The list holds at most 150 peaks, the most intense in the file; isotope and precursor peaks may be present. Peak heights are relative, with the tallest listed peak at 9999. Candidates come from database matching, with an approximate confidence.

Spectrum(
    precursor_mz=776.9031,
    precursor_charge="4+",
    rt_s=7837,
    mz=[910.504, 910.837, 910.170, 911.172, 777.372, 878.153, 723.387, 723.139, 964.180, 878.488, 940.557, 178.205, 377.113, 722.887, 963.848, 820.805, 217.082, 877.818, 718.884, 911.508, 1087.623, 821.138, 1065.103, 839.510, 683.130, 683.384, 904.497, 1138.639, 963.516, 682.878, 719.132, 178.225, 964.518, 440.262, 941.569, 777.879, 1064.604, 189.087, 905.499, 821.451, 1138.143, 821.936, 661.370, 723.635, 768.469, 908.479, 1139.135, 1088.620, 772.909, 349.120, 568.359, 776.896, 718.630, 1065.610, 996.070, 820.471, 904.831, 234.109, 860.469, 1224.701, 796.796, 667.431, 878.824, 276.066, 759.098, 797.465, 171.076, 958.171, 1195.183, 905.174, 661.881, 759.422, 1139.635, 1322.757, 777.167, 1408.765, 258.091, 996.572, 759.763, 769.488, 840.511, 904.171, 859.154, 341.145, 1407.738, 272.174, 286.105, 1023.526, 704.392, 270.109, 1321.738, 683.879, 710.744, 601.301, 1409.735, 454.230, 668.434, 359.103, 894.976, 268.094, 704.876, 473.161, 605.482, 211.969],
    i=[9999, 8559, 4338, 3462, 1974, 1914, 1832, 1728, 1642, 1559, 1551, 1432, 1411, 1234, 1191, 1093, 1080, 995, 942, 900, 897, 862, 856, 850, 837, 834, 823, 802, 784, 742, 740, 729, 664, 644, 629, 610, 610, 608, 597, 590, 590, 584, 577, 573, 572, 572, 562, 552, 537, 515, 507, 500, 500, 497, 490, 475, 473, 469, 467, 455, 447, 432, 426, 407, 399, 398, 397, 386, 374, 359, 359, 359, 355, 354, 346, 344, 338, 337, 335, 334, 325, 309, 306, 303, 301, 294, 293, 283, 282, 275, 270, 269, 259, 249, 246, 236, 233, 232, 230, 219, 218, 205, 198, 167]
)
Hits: {"TDC(+57.02)PGDALFHLLRTWPHFTATVKPRPA": "almost certain, 99%"}
PTMs: carbamidomethylation on C3
Molecular formula: C142H214N40O37S
Precursor error: +0.6 ppm
Intensity explained: 74%
Cleavages seen: 17 of 26
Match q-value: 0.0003
Observed mass: 3103.583 Da
Peak identities:
a2 189.087
b2 217.082
internal PGD 270.109
internal PGDA 341.145
a3 349.120
b3-H2O 359.103
b3 377.113
y4 440.262
internal PGDAL 454.230
y5 568.359
internal PGDALF 601.301
y12++ 661.370
y6 667.431
y6 13C 668.434
y24++++ 682.878
y24++++ 13C 683.130
y24++++ 13C2 683.384
y25++++ 722.887
y25++++ 13C 723.139
y25++++ 13C2 723.387
y25++++ 13C3 723.635
y19+++ 759.098
y7 768.469
y20+++ 796.796
y21+++ 820.471
y21+++ 13C 820.805
y21+++ 13C2 821.138
y8 839.510
y8 13C 840.511
y23+++ 877.818
y23+++ 13C 878.153
y23+++ 13C2 878.488
y23+++ 13C3 878.824
y24+++ 910.170
y24+++ 13C 910.504
y24+++ 13C2 910.837
y24+++ 13C3 911.172
y9 940.557
y25+++ 963.516
y25+++ 13C 963.848
y25+++ 13C2 964.180
y25+++ 13C3 964.518
y17++ 996.070
y17++ 13C 996.572
y18++ 1064.604
y18++ 13C 1065.103
y18++ 13C2 1065.610
y10 1087.623
y10 13C 1088.620
y19++ 1138.143
y19++ 13C 1138.639
y19++ 13C2 1139.135
y19++ 13C3 1139.635
y11 1224.701
y12 1321.738

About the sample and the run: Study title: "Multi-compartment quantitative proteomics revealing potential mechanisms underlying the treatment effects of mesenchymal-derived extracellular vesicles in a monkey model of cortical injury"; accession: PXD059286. The sample under study is from Macaca mulatta. Conditions of this sample: material: depleted plasma; health: cortical injury of primary motor cortex; time: 14 days after injury (before second infusion). The protein sample was treated with trypsin for digestion. The measurements used Orbitrap Fusion Lumos as the mass spectrometer and HCD for fragmentation.